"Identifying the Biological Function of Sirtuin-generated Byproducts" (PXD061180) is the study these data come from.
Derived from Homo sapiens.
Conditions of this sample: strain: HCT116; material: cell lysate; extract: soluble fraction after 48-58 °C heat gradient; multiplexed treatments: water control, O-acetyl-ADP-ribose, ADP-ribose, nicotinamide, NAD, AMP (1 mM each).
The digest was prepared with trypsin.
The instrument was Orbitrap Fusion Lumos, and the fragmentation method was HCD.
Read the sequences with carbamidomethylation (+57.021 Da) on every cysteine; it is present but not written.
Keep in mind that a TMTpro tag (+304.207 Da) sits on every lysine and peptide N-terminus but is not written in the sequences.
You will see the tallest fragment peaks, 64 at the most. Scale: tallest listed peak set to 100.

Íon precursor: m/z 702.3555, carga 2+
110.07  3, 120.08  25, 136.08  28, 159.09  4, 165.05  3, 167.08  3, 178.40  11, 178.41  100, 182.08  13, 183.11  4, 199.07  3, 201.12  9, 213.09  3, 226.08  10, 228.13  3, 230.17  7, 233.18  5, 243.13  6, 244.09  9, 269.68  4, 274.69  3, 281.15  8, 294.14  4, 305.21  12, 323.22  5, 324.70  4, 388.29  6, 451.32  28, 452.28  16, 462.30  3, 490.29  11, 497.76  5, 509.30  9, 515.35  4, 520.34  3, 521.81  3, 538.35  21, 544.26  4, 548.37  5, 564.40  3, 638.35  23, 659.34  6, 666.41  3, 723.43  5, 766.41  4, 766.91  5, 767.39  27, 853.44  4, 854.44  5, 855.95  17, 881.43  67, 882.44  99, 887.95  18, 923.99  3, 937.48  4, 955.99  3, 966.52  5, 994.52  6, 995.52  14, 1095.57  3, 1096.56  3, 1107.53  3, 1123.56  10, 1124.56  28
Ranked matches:
- FGEENIEVY (confidence 99%)
Mods: only the fixed ones | Molecular formula: C58[13C]7H95N11[15N]2O21 | Calculated mass: 1402.6941 Da | Mass error: +1.7 ppm | Matched intensity: 33% | Bond coverage: 8 of 8 | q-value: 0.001 | Species: Homo sapiens | Precursor neutral mass: 1402.696 Da | Cleavage: one end was not made by the enzyme
Assignments:
110.07  3 n/a, 120.08  25 F immonium, 136.08  28 Y immonium, 159.09  4 n/a, 165.05  3 n/a, 167.08  3 n/a, 178.40  11 n/a, 178.41  100 n/a, 182.08  13 y(1), 183.11  4 n/a, 199.07  3 n/a, 201.12  9 n/a, 213.09  3 n/a, 226.08  10 n/a, 228.13  3 n/a, 230.17  7 n/a, 233.18  5 n/a, 243.13  6 n/a, 244.09  9 n/a, 269.68  4 n/a, 274.69  3 n/a, 281.15  8 y(2), 294.14  4 n/a, 305.21  12 cleaved tag, 323.22  5 n/a, 324.70  4 n/a, 388.29  6 n/a, 451.32  28 n/a, 452.28  16 b(1), 462.30  3 n/a, 490.29  11 n/a, 497.76  5 n/a, 509.30  9 b(2), 515.35  4 n/a, 520.34  3 n/a, 521.81  3 n/a, 538.35  21 n/a, 544.26  4 n/a, 548.37  5 n/a, 564.40  3 n/a, 638.35  23 b(3), 659.34  6 n/a, 666.41  3 n/a, 723.43  5 n/a, 766.41  4 n/a, 766.91  5 n/a, 767.39  27 b(4), 853.44  4 a(5), 854.44  5 n/a, 855.95  17 n/a, 881.43  67 b(5), 882.44  99 n/a, 887.95  18 n/a, 923.99  3 n/a, 937.48  4 n/a, 955.99  3 n/a, 966.52  5 a(6), 994.52  6 b(6), 995.52  14 n/a, 1095.57  3 a(7), 1096.56  3 n/a, 1107.53  3 n/a, 1123.56  10 b(7), 1124.56  28 n/a